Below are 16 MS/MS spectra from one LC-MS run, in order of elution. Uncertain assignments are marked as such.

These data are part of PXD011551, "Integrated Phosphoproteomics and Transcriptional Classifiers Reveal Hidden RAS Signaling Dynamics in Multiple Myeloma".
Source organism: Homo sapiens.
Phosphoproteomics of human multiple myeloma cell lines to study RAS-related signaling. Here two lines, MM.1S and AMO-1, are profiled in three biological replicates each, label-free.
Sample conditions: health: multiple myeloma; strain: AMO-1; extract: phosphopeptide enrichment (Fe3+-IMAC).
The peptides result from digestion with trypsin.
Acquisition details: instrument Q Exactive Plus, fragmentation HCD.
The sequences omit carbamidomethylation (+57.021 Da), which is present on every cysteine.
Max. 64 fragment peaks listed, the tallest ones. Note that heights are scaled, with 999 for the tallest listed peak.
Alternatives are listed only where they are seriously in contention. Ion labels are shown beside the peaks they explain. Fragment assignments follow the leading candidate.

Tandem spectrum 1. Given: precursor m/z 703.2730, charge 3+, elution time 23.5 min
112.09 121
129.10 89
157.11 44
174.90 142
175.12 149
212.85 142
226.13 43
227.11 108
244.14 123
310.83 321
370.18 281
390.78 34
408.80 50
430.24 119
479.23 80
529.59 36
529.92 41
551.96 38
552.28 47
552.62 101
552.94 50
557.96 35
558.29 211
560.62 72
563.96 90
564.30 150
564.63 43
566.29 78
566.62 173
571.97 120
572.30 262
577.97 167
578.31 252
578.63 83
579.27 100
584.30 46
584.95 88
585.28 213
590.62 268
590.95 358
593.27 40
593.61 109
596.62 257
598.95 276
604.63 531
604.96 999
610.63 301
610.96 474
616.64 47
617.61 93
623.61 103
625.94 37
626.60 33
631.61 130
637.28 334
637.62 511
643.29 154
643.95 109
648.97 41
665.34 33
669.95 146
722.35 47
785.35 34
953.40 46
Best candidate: no reliable match

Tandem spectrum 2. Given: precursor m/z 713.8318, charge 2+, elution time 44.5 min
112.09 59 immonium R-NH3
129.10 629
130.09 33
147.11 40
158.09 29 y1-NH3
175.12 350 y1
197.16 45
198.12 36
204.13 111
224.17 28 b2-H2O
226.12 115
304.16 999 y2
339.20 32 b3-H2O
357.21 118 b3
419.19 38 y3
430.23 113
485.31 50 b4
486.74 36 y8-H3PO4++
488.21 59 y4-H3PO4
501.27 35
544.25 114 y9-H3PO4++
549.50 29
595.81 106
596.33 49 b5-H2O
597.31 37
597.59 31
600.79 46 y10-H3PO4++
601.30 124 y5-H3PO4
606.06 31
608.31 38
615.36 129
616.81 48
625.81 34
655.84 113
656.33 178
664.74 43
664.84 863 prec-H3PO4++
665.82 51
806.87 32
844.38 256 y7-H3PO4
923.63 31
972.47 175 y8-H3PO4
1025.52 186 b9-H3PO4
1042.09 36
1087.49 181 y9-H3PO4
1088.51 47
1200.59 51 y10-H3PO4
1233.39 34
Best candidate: KLDKENLS[+79.9663]DER
Confidence: 0.99
Matched intensity: 64%
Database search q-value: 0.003
Residues the ladder does not order: K1-D3, E5-S8

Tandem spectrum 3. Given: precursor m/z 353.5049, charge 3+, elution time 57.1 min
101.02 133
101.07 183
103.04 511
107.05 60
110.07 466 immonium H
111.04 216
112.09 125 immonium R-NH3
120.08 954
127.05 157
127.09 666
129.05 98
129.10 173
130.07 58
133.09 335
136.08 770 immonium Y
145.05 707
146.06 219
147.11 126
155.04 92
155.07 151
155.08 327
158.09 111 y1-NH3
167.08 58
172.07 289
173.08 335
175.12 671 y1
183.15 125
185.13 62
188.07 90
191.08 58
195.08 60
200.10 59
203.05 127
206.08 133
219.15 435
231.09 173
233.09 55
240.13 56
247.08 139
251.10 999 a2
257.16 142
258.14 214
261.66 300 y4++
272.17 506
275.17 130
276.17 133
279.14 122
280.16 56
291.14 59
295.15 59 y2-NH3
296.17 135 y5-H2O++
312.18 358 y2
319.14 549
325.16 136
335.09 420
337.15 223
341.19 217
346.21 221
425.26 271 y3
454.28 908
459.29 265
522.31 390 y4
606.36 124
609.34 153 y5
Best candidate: DYGNSPLHR
Confidence: 0.90
Matched intensity: 29%
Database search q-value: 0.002
Residues the ladder does not order: D1-N4

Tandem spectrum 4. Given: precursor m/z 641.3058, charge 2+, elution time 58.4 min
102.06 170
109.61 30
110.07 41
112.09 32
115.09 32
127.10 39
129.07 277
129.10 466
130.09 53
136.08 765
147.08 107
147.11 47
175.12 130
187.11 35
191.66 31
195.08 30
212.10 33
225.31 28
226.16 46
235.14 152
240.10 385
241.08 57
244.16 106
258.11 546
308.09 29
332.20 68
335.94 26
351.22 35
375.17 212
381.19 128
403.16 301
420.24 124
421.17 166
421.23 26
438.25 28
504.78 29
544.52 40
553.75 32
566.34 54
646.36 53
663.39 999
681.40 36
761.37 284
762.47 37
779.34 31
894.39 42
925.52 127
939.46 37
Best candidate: no reliable match

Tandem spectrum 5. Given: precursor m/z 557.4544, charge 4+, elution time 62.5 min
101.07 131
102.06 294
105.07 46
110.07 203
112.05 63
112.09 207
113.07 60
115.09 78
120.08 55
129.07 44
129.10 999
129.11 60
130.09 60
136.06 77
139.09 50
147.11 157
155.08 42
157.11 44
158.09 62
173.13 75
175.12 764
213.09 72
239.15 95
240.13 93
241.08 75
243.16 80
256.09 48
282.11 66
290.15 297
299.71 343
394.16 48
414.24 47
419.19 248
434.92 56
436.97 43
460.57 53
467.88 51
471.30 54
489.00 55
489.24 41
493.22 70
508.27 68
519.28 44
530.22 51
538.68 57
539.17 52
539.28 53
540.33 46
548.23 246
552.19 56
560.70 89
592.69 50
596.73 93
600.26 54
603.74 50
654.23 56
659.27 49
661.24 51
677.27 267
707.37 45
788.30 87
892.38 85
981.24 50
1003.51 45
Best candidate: no reliable match

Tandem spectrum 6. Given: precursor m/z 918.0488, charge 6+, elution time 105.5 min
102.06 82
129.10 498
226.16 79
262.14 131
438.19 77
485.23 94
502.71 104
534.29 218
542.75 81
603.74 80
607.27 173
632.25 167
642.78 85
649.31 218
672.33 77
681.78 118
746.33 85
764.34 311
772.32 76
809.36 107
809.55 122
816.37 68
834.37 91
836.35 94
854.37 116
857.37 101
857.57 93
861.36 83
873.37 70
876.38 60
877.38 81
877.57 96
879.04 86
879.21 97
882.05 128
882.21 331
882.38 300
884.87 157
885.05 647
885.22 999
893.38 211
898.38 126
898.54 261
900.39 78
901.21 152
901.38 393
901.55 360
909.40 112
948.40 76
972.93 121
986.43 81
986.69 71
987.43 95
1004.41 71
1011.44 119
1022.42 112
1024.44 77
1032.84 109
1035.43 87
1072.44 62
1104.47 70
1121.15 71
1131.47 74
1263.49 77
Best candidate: unassigned

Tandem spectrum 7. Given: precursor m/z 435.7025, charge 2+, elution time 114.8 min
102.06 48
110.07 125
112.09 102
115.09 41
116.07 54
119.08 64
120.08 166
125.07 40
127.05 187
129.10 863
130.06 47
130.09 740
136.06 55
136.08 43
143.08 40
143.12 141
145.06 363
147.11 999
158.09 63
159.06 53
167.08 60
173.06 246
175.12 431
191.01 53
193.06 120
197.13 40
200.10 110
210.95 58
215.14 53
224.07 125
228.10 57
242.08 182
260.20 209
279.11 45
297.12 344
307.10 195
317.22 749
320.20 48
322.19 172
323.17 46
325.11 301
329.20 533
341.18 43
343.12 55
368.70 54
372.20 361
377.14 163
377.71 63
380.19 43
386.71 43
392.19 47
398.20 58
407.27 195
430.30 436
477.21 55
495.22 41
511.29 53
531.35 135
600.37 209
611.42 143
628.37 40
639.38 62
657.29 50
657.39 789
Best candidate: not identified

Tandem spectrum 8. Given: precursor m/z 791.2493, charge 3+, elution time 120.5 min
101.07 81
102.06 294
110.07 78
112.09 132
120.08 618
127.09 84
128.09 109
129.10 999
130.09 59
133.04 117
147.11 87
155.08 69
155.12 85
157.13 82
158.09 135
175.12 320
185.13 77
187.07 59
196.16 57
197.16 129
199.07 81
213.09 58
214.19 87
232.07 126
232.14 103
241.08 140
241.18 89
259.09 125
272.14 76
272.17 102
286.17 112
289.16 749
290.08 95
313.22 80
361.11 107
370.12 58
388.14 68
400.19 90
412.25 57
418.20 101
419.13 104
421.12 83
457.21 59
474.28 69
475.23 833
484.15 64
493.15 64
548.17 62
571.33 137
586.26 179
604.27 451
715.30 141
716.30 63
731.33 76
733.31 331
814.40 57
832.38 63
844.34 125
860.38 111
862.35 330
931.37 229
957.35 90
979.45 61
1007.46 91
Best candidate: no confident match

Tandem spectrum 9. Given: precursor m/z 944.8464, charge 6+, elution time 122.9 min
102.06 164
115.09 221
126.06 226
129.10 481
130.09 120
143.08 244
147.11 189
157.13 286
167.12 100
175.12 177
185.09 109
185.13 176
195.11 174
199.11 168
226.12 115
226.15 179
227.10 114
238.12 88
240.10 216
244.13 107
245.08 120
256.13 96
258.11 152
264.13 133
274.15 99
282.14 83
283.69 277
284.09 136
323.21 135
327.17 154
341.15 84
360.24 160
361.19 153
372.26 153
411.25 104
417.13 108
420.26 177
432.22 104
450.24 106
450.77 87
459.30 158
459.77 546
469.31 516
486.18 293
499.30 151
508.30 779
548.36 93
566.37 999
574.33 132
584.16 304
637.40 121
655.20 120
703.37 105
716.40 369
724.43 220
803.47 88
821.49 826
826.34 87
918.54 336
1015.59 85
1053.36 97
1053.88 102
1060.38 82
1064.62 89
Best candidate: not identified

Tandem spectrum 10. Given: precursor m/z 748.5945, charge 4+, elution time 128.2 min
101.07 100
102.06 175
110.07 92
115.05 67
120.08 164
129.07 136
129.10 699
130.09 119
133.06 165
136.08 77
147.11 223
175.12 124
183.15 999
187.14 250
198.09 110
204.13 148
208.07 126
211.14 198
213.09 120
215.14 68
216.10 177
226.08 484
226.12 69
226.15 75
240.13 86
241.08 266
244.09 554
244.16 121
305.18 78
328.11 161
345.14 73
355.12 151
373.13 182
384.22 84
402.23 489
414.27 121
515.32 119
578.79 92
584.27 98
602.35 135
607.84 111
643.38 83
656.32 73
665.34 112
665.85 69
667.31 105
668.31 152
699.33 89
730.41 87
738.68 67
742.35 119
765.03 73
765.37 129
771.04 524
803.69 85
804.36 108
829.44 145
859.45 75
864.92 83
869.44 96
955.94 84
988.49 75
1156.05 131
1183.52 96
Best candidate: none found

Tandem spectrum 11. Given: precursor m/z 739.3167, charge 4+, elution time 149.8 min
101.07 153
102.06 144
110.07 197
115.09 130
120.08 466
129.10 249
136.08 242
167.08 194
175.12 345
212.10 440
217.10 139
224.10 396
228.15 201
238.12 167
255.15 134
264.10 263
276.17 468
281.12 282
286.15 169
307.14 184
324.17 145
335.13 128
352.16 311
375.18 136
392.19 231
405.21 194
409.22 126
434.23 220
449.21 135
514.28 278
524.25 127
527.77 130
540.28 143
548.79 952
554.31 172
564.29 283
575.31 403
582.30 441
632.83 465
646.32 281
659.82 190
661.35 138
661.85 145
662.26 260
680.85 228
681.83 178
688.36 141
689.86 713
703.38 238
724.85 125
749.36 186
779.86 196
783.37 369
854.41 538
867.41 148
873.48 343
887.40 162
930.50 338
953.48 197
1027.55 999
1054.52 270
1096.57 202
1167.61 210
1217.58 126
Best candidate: unknown

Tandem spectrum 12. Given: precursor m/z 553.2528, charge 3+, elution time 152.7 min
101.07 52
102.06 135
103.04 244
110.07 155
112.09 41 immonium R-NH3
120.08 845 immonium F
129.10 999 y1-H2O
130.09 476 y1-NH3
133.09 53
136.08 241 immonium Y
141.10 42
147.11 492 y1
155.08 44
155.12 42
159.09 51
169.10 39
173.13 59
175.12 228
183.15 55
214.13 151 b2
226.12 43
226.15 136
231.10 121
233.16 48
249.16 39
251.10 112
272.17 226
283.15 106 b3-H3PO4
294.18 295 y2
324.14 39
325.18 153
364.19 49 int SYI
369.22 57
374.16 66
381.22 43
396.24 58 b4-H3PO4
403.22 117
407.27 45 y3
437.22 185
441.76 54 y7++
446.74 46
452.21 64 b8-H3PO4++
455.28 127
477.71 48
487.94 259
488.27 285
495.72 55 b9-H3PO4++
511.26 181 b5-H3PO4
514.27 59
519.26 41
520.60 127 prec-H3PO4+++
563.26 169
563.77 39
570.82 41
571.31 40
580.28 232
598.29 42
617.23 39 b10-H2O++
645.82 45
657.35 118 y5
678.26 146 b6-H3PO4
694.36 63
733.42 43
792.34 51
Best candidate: RGS[+79.9663]IDS[+79.9663]PKSYIFK
Confidence: 0.98
Matched intensity: 52%
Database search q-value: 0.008
Residues the ladder does not order: R1-G2, S3-S6, P7-K8, S9-Y10

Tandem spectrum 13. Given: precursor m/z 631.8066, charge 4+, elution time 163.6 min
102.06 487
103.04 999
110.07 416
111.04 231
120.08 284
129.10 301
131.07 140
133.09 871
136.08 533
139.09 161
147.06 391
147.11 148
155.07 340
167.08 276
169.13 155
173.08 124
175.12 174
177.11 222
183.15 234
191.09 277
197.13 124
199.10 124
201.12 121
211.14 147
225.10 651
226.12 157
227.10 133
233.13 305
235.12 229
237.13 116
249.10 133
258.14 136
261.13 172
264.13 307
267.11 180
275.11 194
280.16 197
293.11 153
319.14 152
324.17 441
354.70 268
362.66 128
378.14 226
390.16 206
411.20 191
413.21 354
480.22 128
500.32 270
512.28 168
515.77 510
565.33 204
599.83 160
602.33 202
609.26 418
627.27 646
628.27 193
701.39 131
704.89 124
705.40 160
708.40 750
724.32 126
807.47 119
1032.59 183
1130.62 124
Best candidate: no confident match

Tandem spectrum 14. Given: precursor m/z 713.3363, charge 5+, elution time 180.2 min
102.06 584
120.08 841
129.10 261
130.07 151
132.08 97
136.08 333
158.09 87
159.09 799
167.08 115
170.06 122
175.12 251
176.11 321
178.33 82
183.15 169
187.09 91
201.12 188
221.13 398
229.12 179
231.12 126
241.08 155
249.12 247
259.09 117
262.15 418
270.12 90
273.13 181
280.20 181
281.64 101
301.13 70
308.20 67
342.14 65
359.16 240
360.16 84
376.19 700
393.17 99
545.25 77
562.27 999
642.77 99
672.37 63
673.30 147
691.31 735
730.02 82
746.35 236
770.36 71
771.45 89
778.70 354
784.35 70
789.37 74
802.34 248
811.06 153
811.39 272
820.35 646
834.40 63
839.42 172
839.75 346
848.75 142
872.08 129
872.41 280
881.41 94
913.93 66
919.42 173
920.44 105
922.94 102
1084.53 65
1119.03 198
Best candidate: unassigned

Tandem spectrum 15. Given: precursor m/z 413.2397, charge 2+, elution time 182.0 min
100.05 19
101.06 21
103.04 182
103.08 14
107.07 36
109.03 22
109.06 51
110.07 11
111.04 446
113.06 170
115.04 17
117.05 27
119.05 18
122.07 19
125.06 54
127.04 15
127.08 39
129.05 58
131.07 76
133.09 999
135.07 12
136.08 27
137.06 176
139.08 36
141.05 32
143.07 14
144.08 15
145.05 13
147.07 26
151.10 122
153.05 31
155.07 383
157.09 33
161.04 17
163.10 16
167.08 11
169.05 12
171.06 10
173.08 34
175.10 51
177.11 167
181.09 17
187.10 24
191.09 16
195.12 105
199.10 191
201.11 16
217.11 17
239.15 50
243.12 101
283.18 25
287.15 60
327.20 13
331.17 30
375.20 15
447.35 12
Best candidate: none found

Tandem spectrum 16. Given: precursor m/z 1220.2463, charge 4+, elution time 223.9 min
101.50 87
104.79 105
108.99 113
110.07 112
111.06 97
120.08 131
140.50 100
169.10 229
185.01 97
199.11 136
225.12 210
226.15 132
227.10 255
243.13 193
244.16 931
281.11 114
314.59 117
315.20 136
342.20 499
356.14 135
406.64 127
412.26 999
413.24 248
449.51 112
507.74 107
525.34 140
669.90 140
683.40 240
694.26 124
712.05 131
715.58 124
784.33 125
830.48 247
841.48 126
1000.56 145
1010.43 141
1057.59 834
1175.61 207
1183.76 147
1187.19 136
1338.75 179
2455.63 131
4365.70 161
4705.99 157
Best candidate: unidentified